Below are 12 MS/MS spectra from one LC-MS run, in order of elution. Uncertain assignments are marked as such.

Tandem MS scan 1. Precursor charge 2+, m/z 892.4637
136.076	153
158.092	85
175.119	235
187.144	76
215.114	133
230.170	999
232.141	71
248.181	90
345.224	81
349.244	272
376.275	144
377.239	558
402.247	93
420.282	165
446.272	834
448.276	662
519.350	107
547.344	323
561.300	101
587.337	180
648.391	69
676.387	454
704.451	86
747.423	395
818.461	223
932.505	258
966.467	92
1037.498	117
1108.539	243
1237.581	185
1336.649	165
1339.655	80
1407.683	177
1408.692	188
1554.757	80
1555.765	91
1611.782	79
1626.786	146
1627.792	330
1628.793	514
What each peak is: 136.08 = imm. Y; 158.09 = y1-NH3; 175.12 = y1; 215.11 = y2-NH3; 230.17 = intact tag; 232.14 = y2; 345.22 = y3; 349.24 = a1; 377.24 = b1; 420.28 = a2; 446.27 = y4; 448.28 = b2; 519.35 = a3; 547.34 = b3; 561.30 = y5; 648.39 = a4; 676.39 = b4; 747.42 = b5; 818.46 = b6; 932.51 = b7; 966.47 = y8; 1037.50 = y9; 1108.54 = y10; 1237.58 = y11; 1336.65 = y12; 1407.68 = y13; 1408.69 = y13 isotope
Peptide: [TMT6plex]-FAVEAANYQDTIGR [99%]
Mods: a TMT 6/10/11-plex tag on the N-terminus | Elemental formula: C76[13C]4H123N20[15N]O25 | Mass error: +1.4 ppm | Intensity explained: 79% | Observed mass: 1782.913 Da

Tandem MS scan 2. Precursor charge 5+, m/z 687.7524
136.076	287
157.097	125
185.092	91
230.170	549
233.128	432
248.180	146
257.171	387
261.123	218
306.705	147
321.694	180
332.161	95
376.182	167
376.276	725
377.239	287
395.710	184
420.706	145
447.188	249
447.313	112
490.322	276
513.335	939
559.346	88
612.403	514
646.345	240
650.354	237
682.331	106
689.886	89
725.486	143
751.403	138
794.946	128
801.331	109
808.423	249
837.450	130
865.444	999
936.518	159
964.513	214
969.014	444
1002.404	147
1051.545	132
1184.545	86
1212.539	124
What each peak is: 136.08 = imm. Y; 157.10 = internal GV; 185.09 = internal SP; 230.17 = intact tag; 233.13 = internal PY-CO; 257.17 = y2++; 261.12 = internal PY; 306.71 = y3++; 332.16 = internal PYA; 376.28 = y1; 377.24 = b1; 447.19 = internal PYAD; 490.32 = b2; 513.34 = y2; 612.40 = y3; 646.35 = y16+++; 650.35 = b3; 725.49 = y4; 751.40 = b4; 808.42 = b5; 837.45 = a6; 865.44 = b6; 936.52 = a7; 964.51 = b7; 969.01 = y16++; 1051.55 = b8; 1212.54 = b21-H2O++
Peptide: [TMT6plex]-FLC[Carbamidomethyl]TGGVSPYADPNTC[Carbamidomethyl]RGDSGGPLIVHK[TMT6plex] via the M+1 peak [90%]
Mods: a TMT 6/10/11-plex tag on the N-terminus, carbamidomethylation on C3, carbamidomethylation on C16 and a TMT 6/10/11-plex tag on K28 | Elemental formula: C144[13C]8H239N39[15N]2O45S2 | Intensity explained: 83% | Observed mass: 3433.726 Da (M+1 peak)

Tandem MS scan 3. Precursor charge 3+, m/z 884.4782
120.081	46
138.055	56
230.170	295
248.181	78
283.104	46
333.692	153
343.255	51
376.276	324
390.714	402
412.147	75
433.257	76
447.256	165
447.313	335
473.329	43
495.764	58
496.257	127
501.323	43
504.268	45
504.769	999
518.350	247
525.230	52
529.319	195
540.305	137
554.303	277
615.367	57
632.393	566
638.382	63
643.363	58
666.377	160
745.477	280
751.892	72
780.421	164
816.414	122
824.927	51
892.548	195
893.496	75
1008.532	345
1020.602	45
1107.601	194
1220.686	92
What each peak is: 120.08 = imm. F; 230.17 = intact tag; 283.10 = internal E[Dehydrated]GN; 333.69 = b4++; 343.26 = b1; 376.28 = y1; 390.71 = b5++; 412.15 = internal E[Dehydrated]GNE; 447.26 = b6++; 447.31 = y2; 495.76 = b7-H2O++; 496.26 = b7-NH3++; 501.32 = a3; 504.77 = b7++; 518.35 = y3; 529.32 = b3; 554.30 = b8++; 615.37 = y4-NH3; 632.39 = y4; 638.38 = a4; 666.38 = b4; 745.48 = y5; 751.89 = b12++; 780.42 = b5; 816.41 = b13++; 892.55 = y6; 893.50 = b6; 1008.53 = b7; 1020.60 = y7; 1107.60 = b8; 1220.69 = b9
Peptide: [TMT6plex]-LGEHNIDVLE[Dehydrated]GNEQFINAAK[TMT6plex] [80%]; or [TMT6plex]-LGEHNIDVLEGNE[Dehydrated]QFINAAK[TMT6plex] [5%]
Observed mass: 2650.413 Da

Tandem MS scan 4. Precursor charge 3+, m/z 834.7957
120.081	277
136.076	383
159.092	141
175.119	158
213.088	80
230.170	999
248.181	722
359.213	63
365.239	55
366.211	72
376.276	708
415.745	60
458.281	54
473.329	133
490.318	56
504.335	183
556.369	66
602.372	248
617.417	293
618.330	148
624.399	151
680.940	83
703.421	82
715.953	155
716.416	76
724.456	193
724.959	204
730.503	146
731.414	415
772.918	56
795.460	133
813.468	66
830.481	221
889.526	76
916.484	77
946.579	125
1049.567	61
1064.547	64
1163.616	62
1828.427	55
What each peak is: 136.08 = imm. Y; 230.17 = intact tag; 359.21 = b1; 376.28 = y1; 504.34 = y2; 617.42 = y3; 618.33 = b4; 703.42 = a5; 730.50 = y4; 731.41 = b5; 830.48 = b6; 946.58 = y6; 1064.55 = b8; 1163.62 = b9
Peptide: [TMT6plex]-ETTGIVSM[Oxidation]VYTQSEILQK[TMT6plex] via the M+1 peak [99%]
Mods: a TMT 6/10/11-plex tag on the N-terminus, oxidation on M8 and a TMT 6/10/11-plex tag on K18 | Elemental formula: C104[13C]8H187N23[15N]2O36S | Intensity explained: 53% | Observed mass: 2501.365 Da (M+1 peak)

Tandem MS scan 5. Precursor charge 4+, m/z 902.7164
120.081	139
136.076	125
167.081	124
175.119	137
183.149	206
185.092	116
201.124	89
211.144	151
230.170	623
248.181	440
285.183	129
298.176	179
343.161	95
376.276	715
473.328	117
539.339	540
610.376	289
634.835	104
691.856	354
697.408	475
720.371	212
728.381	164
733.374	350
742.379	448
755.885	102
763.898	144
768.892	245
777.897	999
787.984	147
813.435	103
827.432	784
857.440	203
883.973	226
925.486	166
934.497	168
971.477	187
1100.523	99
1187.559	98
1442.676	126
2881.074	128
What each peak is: 120.08 = imm. F; 136.08 = imm. Y; 167.08 = internal SP-H2O; 183.15 = internal PL-CO; 185.09 = internal SP; 201.12 = internal LS; 211.14 = internal PL; 230.17 = intact tag; 298.18 = b3-NH3++; 343.16 = internal SPSA; 376.28 = y1; 539.34 = y2; 610.38 = y3; 634.84 = b9++; 691.86 = b10++; 697.41 = y4; 733.37 = b11-H2O++; 742.38 = b11++; 768.89 = b12-H2O++; 777.90 = b12++; 827.43 = b13++; 857.44 = y5; 883.97 = b14++; 925.49 = b15-H2O++; 934.50 = b15++; 971.48 = y6; 1100.52 = y7; 1187.56 = y8; 1442.68 = y11
Peptide: [TMT6plex]-RPEFFTFGGNTAVLTPLSPSASENC[Carbamidomethyl]SAYK[TMT6plex] via the M+1 peak [99%]
Mods: a TMT 6/10/11-plex tag on the N-terminus, carbamidomethylation on C25 and a TMT 6/10/11-plex tag on K29 | Elemental formula: C156[13C]8H250N38[15N]2O49S | Intensity explained: 82% | Observed mass: 3606.836 Da (M+1 peak)

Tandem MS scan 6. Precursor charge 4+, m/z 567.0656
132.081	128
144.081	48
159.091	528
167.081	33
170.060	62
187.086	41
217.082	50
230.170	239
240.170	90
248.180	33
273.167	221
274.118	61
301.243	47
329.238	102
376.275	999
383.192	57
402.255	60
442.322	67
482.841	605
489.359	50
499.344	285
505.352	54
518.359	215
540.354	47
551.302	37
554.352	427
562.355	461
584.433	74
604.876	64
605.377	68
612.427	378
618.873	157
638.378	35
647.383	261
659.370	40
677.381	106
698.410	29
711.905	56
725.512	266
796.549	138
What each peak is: 159.09 = imm. W; 217.08 = internal TD; 230.17 = intact tag; 273.17 = y2-NH3++; 301.24 = a1; 329.24 = b1; 376.28 = y1; 442.32 = b2; 499.34 = b3; 562.36 = y2; 584.43 = a4; 612.43 = b4; 659.37 = y3-H2O; 677.38 = y3; 725.51 = b5; 796.55 = b6
Peptide: [TMT6plex]-VLGILAM[Oxidation]IDEGETDWK[TMT6plex] via the M+1 peak [90%]
Mods: a TMT 6/10/11-plex tag on the N-terminus, oxidation on M7 and a TMT 6/10/11-plex tag on K16 | Elemental formula: C96[13C]8H168N20[15N]2O31S | Intensity explained: 60% | Observed mass: 2264.233 Da (M+1 peak)

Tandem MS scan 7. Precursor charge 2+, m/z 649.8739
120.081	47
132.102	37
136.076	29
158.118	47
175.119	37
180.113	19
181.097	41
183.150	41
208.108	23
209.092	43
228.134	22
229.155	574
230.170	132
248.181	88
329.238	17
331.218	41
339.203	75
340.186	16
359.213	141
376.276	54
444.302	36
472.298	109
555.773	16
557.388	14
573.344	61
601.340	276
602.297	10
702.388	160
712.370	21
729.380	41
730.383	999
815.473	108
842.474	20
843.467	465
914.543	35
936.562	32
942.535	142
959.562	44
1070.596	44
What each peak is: 132.10 = y1; 228.13 = internal VQ; 229.16 = y2; 230.17 = intact tag; 331.22 = a1; 339.20 = y3-H2O; 340.19 = y3-NH3; 359.21 = b1; 444.30 = a2; 472.30 = b2; 573.34 = a3; 601.34 = b3; 702.39 = a4; 712.37 = b4-H2O; 730.38 = b4; 815.47 = a5; 843.47 = b5; 914.54 = a6; 942.54 = b6; 1070.60 = b7
Peptide: [TMT6plex]-ELEEIVQPI [99%]
Mods: a TMT 6/10/11-plex tag on the N-terminus | Elemental formula: C56[13C]4H100N11[15N]O19 | Mass error: +0.0 ppm | Intensity explained: 84% | Observed mass: 1297.733 Da

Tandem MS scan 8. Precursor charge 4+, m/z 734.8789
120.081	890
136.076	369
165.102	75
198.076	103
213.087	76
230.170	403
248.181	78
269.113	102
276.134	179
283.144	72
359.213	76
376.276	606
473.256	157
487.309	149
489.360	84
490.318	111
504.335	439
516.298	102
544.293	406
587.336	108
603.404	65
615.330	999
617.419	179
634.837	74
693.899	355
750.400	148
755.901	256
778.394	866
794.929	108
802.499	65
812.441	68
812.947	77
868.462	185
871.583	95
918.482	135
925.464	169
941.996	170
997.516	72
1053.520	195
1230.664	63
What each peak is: 120.08 = imm. F; 136.08 = imm. Y; 230.17 = intact tag; 276.13 = internal FQ; 359.21 = b1; 376.28 = y1; 473.26 = b2; 487.31 = y2-NH3; 504.34 = y2; 516.30 = a3; 544.29 = b3; 587.34 = a4; 615.33 = b4; 617.42 = y3; 693.90 = y10++; 750.40 = a5; 778.39 = b5; 794.93 = y12++; 802.50 = y5; 868.46 = y13++; 925.46 = b6; 942.00 = y14++; 997.52 = y15-NH3++; 1053.52 = b7
Peptide: [TMT6plex]-ENAAYFQFFSDVREAEGQLQK[TMT6plex] via the M+1 peak [99%]
Mods: a TMT 6/10/11-plex tag on the N-terminus and a TMT 6/10/11-plex tag on K21 | Elemental formula: C127[13C]8H201N31[15N]2O40 | Intensity explained: 83% | Observed mass: 2935.486 Da (M+1 peak)

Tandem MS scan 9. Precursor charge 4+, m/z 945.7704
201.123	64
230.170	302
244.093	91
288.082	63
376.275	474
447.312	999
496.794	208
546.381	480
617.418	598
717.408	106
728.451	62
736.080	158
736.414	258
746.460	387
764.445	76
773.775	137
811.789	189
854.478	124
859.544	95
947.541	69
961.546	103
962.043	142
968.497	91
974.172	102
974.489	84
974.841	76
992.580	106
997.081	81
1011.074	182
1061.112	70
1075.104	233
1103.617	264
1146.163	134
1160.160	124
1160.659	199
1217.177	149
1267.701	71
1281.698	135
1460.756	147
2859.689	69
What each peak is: 201.12 = internal TV; 230.17 = intact tag; 244.09 = internal NE; 288.08 = internal GDD; 376.28 = y1; 447.31 = y2; 496.79 = b4++; 546.38 = y3; 617.42 = y4; 728.45 = y5-H2O; 736.08 = b15+++; 736.41 = b15+++ isotope; 746.46 = y5; 773.78 = b16+++; 811.79 = b17+++; 854.48 = b10++; 859.54 = y6; 961.55 = b12++; 962.04 = b12++ isotope; 974.17 = b22+++; 992.58 = b4; 1011.07 = b13++; 1075.10 = b14++; 1103.62 = b15++; 1160.16 = b16++; 1160.66 = b16++ isotope; 1217.18 = b17++; 1281.70 = b18++
Peptide: [TMT6plex]-EK[TMT6plex]FEPTVFRDTLVQGLNEAGDDLEAVAK[TMT6plex] via the M+1 peak [99%]
Mods: a TMT 6/10/11-plex tag on the N-terminus, a TMT 6/10/11-plex tag on K2 and a TMT 6/10/11-plex tag on K28 | Elemental formula: C160[13C]12H275N38[15N]3O53 | Intensity explained: 86% | Observed mass: 3779.052 Da (M+1 peak)

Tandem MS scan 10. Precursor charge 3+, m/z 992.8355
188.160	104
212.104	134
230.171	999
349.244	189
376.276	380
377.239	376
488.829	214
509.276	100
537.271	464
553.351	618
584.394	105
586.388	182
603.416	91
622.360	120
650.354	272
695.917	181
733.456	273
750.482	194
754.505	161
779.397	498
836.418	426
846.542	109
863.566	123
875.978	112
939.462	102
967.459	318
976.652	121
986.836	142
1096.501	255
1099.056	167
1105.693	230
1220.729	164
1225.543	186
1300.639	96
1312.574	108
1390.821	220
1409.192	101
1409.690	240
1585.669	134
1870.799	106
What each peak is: 230.17 = intact tag; 349.24 = a1; 376.28 = y1; 377.24 = b1; 488.83 = y6++; 509.28 = a2; 537.27 = b2; 553.35 = y7++; 586.39 = y3-NH3; 603.42 = y3; 622.36 = a3; 650.35 = b3; 695.92 = y10++; 733.46 = y4-NH3; 750.48 = y4; 779.40 = b4; 836.42 = b5; 846.54 = y5-NH3; 863.57 = y5; 875.98 = y14++; 939.46 = a6; 967.46 = b6; 976.65 = y6; 1096.50 = b7; 1099.06 = y18++; 1105.69 = y7; 1220.73 = y8; 1225.54 = b8; 1312.57 = b9; 1390.82 = y10; 1585.67 = b12; 1870.80 = b15
Peptide: [TMT6plex]-FC[Carbamidomethyl]LEGMEESGSEGLDELIFARK[TMT6plex] via the M+1 peak [99%]
Mods: a TMT 6/10/11-plex tag on the N-terminus, carbamidomethylation on C2 and a TMT 6/10/11-plex tag on K22 | Elemental formula: C124[13C]8H209N29[15N]2O42S2 | Intensity explained: 88% | Observed mass: 2975.485 Da (M+1 peak)

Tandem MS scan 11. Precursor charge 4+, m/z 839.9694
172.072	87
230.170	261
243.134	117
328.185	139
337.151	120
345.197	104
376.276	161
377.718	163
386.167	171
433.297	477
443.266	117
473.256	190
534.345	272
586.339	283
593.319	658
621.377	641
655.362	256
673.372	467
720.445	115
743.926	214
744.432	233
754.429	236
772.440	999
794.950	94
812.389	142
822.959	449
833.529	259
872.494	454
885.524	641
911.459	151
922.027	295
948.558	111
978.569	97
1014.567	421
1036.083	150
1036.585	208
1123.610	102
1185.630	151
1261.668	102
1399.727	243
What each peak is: 172.07 = internal NG; 230.17 = intact tag; 243.13 = internal LE; 328.19 = internal VDI; 345.20 = b1; 376.28 = y1; 386.17 = internal NGVD; 433.30 = y2; 473.26 = b2; 534.35 = y3; 586.34 = b3; 621.38 = y4; 655.36 = b4-H2O; 673.37 = b4; 720.45 = y5; 743.93 = y12++; 744.43 = y12++ isotope; 754.43 = b5-H2O; 772.44 = b5; 822.96 = y14++; 833.53 = y6; 872.49 = y15++; 885.52 = b6; 922.03 = y16++; 948.56 = y7; 978.57 = y17++; 1014.57 = b7; 1036.08 = y18++; 1036.59 = y18++ isotope; 1185.63 = b9; 1261.67 = b22++; 1399.73 = b11
Peptide: [TMT6plex]-DQLSVLENGVDIVVGTPGRLDDLVSTGK[TMT6plex] via the M+2 peak [99%]
Mods: a TMT 6/10/11-plex tag on the N-terminus and a TMT 6/10/11-plex tag on K28 | Elemental formula: C140[13C]8H250N36[15N]2O49 | Intensity explained: 85% | Observed mass: 3355.848 Da (M+2 peak)

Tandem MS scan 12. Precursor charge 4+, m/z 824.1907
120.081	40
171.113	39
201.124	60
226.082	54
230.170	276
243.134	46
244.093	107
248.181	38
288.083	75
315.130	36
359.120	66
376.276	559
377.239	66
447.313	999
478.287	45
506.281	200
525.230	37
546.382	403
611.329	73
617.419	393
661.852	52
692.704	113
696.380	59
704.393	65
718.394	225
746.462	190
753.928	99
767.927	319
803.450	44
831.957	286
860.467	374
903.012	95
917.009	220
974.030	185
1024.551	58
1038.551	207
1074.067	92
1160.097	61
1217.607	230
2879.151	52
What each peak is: 120.08 = imm. F; 171.11 = internal GL; 201.12 = internal TV; 226.08 = internal NE-H2O; 230.17 = intact tag; 243.13 = internal LE; 244.09 = internal NE; 288.08 = internal GDD; 315.13 = internal NEA; 359.12 = internal AGDD; 376.28 = y1; 377.24 = b1; 447.31 = y2; 478.29 = a2; 506.28 = b2; 546.38 = y3; 611.33 = b8++; 617.42 = y4; 661.85 = b9++; 718.39 = b10++; 746.46 = y5; 767.93 = b11++; 803.45 = b5; 831.96 = b12++; 860.47 = b13++; 917.01 = b14++; 974.03 = b15++; 1038.55 = b16++; 1074.07 = b17++; 1160.10 = b19++; 1217.61 = b20++
Peptide: [TMT6plex]-FEPTVFRDTLVQGLNEAGDDLEAVAK[TMT6plex] via the M+1 peak [99%]
Mods: a TMT 6/10/11-plex tag on the N-terminus and a TMT 6/10/11-plex tag on K26 | Elemental formula: C141[13C]8H236N34[15N]2O47 | Intensity explained: 91% | Observed mass: 3292.734 Da (M+1 peak)

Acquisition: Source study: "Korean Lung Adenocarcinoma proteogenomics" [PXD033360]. Derived from Homo sapiens. The sample: material: lung tissue; clinical group: never-smoker lung adenocarcinoma without EGFR or ALK alteration; extract: tryptic peptides, high-pH reversed-phase fraction, global proteome; fraction: 17. Protease for the digest: trypsin. Data were collected with HCD fragmentation on Q Exactive.